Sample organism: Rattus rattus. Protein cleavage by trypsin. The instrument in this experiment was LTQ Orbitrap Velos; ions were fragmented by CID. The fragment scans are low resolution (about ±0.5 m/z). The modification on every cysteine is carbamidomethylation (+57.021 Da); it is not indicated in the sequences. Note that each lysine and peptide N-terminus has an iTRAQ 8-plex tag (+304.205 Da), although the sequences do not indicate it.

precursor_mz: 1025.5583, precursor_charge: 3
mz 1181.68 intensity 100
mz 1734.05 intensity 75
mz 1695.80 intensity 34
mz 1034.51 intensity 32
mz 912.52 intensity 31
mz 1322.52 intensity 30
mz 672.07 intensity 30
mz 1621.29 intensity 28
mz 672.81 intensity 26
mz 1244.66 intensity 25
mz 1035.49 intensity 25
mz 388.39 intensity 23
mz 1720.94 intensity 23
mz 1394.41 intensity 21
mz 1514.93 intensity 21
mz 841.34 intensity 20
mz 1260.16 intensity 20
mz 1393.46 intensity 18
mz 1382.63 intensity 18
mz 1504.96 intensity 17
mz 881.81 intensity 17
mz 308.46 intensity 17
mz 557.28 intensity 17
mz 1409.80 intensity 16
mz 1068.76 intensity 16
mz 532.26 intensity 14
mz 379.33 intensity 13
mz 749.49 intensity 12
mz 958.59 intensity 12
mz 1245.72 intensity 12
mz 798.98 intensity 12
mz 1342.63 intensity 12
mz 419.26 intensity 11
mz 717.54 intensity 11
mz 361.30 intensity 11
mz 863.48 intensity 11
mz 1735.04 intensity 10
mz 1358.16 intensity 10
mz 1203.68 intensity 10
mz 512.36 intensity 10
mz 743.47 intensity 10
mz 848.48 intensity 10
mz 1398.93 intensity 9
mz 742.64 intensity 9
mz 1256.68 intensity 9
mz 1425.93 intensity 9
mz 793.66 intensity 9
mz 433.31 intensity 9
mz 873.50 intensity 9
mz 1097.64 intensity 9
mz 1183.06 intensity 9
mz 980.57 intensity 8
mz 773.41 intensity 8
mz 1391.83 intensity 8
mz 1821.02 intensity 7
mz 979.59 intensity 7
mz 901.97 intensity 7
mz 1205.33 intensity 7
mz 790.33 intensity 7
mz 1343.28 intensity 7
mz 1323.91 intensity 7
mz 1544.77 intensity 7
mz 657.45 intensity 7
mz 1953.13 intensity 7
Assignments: b1+ (433.31), b2+ (532.26), y5+ (557.28), b4+ (742.64), y7+ (743.47), y8-NH3+ (873.50), y10+ (1034.51), y10+ isotope (1035.49), b8+ (1068.76), b9+ (1181.68), y12+ (1244.66), y12+ isotope (1245.72), b23++ (1260.16), b11+ (1391.83), b26++ (1393.46), b12+ (1504.96), b15+ (1734.05), b15+ isotope (1735.04)
Top hit: QVPLGPDGLPLLDGGPPLGSFADGPLDR
Confidence in the match: 99%
Monoisotopic mass: 3073.6391 Da
Intensity explained: 40%
Cleavages seen: 13 of 27
Precursor neutral mass: 3073.653 Da
Order taken from the database: P3-L4, G5-G8, P10-L11, D13-G15, P17-L18, G19-F21, A22-D23, G24-L26, D27-R28